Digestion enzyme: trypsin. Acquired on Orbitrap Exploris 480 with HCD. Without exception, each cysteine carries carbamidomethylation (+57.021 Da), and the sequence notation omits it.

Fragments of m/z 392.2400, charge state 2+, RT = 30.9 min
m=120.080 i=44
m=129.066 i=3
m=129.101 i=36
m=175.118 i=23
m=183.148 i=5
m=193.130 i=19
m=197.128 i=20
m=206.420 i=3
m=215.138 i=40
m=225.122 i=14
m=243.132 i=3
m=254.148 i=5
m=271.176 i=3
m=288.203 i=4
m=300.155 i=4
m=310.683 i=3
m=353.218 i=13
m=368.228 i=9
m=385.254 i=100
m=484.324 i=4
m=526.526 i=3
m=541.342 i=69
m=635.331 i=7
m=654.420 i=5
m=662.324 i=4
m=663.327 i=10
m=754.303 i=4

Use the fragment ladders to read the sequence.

The neutral mass is 782.465 Da for the 2+ precursor at m/z 392.2400.

Take water plus a proton (19.018) as the start and read the y series from the C-terminus:
y1 175.118: +156.100 = R
y2 288.203: +113.085 = L/I
y3 385.254: +97.051 = P
y4 484.324: +99.070 = V
y5 541.342: +57.018 = G
y6 654.420: +113.078 = L/I
From the last y ion to the whole peptide (MH+): 129.05 = E

b ladder, starting at 1.007 for a proton, read from the N-terminus:
b2 243.132: +242.125 = a gap that fits E + L/I, or K + N (order open)
b3 300.155: +57.023 = G

It matches ELGVPIR, which is 782.465 Da by calculation. Telling L from I takes more than these masses.

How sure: 99%
Fragment matches:
mz,ion
175.118,y1
197.128,internal-VP
215.138,a2
225.122,b2-H2O
243.132,b2
254.148,internal-GVP
271.176,y5(2+)
288.203,y2
300.155,b3
368.228,y3-NH3
385.254,y3
484.324,y4
541.342,y5
654.420,y6